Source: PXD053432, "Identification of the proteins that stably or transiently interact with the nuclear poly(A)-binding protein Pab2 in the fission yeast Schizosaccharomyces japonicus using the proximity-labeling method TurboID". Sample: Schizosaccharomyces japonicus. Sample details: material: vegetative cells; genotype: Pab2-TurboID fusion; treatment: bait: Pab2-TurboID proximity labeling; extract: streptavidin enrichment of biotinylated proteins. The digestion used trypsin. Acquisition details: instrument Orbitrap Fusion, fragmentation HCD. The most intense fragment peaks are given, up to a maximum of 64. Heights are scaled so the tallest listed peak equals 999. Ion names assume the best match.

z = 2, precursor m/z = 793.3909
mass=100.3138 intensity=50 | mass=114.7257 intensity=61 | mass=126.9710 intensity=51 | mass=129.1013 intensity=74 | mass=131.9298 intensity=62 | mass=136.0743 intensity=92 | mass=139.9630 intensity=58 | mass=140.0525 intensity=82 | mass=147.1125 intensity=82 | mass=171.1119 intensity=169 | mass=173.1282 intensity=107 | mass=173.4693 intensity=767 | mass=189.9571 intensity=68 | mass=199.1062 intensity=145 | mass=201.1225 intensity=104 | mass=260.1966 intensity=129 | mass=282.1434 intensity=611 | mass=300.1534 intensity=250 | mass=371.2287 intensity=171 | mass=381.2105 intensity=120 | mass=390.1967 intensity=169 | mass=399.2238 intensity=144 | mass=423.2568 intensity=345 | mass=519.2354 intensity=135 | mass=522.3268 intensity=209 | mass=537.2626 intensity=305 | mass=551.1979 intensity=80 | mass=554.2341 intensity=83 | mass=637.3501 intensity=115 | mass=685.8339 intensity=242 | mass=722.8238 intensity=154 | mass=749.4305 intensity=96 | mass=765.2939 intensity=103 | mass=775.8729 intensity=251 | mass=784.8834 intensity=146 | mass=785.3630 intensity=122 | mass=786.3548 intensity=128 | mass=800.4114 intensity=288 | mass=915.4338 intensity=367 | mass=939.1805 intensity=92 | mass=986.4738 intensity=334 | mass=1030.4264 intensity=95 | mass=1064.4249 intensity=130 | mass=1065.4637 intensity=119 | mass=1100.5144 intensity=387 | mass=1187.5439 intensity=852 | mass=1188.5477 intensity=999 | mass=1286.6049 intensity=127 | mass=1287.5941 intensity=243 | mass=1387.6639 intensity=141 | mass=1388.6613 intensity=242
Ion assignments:
y10 isotope	1188.5477
y10	1187.5439
b3-H2O	282.1434
y9	1100.5144
y7	915.4338
y3	423.2568
y8	986.4738
y6	800.4114
b3	300.1534
y4	522.3268
a4	371.2287
a2	171.1119
b2	199.1062
b4	399.2238
y12	1387.6639
y2	260.1966
b8	786.3548
y11	1286.6049
b4-H2O	381.2105
y5	637.3501
internal TV-CO	173.1282
internal TV	201.1225
Imm-Y	136.0743
y1	147.1125
y1-H2O	129.1013
Peptide: PTTVSNADYDVYLK
Probability correct: 0.99
Mods: none
Elemental formula: C71H108N16O25
Monoisotopic mass: 1584.7672 Da
Precursor error: +0.1 ppm
Matched intensity: 62%
Bonds covered: 12 of 13
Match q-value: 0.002
Protein match: Nucleoporin Nup61 (nup61, B6K6F2)
Stretches of unproven order: P1-T2